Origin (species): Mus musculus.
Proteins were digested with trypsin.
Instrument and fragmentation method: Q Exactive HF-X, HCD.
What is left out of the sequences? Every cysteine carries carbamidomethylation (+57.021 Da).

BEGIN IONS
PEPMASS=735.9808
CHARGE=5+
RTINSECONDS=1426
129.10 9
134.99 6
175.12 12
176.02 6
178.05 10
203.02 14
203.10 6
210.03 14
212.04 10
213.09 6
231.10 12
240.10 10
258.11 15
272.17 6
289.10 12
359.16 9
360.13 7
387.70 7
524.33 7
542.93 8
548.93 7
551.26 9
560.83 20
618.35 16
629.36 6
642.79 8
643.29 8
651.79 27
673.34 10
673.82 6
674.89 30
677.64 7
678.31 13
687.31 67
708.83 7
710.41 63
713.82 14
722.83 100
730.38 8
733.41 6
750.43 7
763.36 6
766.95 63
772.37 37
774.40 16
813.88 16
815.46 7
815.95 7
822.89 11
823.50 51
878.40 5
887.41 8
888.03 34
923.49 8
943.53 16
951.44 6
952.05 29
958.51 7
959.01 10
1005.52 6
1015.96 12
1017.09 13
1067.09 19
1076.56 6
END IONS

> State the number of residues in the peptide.
Length: 34 residues.

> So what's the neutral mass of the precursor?
Mass (neutral) 3674.868 Da, computed as (m/z − 1.00728) × 5.

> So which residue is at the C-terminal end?
The residue is arginine (R).

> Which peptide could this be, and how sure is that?
RQGPPHTPDDGSGAAVTEQELLALDTIRPEHVLR
Match confidence: secure, 99%

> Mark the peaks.
- y1+, 175.12
- y4+, 524.33
- y6+, 750.43
- y9++, 560.83
- y10++, 618.35
- y11++, 674.89
- y12++, 710.41
- y13++, 766.95
- y14++, 823.50
- y16++, 952.05
- y18++, 1067.09
- b7+, 774.40
- b7++, 387.70
- b10++, 551.26
- b13++, 651.79
- b14++, 687.31
- b15++, 722.83
- b16++, 772.37
- b17++, 822.89
- b17+++, 548.93
- b18++, 887.41
- b19++, 951.44
- b20++, 1015.96
- b20+++, 677.64
- y16-NH3++, 943.53
- b13-H2O++, 642.79
- b13-NH3++, 643.29
- b14-H2O++, 678.31
- b15-H2O++, 713.82
- b16-H2O++, 763.36
- b17-H2O++, 813.88
- b18-H2O++, 878.40
- internal-TE-CO, 203.10
- internal-PD, 213.09
- internal-TE, 231.10
- internal-EQ-H2O, 240.10
- internal-EQ, 258.11
- internal-TEQ, 359.16